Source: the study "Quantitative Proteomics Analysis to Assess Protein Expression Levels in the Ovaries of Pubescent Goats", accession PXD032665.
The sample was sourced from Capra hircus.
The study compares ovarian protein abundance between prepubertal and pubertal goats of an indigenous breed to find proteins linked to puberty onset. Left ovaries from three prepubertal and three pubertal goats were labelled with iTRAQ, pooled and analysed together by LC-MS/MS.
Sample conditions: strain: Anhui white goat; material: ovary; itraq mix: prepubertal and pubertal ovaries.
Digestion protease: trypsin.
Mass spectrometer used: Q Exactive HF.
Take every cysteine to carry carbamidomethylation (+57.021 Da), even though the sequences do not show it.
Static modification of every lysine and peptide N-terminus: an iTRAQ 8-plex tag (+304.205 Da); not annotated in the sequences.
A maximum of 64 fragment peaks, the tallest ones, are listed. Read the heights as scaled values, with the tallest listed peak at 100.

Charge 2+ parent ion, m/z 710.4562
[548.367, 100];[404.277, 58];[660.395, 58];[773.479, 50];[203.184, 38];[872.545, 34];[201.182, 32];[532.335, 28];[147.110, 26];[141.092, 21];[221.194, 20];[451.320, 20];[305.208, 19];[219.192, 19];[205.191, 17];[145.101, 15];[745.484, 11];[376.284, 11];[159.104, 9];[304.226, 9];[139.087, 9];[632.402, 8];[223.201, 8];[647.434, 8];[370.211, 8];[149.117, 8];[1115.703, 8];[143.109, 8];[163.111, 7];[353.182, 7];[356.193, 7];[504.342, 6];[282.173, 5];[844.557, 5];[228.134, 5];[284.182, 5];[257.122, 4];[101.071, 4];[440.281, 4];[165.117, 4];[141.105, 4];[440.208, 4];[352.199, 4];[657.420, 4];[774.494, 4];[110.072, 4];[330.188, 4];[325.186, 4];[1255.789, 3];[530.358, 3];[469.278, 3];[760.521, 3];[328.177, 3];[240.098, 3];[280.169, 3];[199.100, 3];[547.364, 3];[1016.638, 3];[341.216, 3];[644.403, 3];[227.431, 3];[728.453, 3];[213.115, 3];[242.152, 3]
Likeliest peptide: VQQLVPK
Confidence: 0.99
Alternatives: n/a
Mods: only the fixed ones
Explained intensity: 52%
Order not fixed by the main ion series: none
Annotated peaks:
  548.367 y2+
  404.277 b1+
  660.395 b3+
  773.479 b4+
  872.545 b5+
  532.335 b2+
  451.320 y1+
  745.484 a4+
  376.284 a1+
  632.402 a3+
  647.434 y3+
  504.342 a2+
  257.122 internal-QQ
  101.071 imm. Q
  530.358 y2-H2O+
  760.521 y4+
  1016.638 y6+
  341.216 internal-QLV